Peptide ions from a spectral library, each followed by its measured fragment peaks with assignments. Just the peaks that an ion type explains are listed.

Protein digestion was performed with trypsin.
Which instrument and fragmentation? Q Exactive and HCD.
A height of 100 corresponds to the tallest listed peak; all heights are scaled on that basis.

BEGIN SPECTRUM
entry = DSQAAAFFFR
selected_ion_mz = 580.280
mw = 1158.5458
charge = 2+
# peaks
120.081 : 100 (F immonium); 175.119 : 54 (y1); 185.056 : 32 (b2-18); 267.151 : 16 (int. FF-28); 295.144 : 24 (int. FF);
305.162 : 22 (y2-17); 313.114 : 31 (b3-18); 469.260 : 20 (y3); 616.318 : 20 (y4); 687.363 : 66 (y5);
758.397 : 57 (y6); 829.434 : 72 (y7)
END SPECTRUM
Certainty: 99%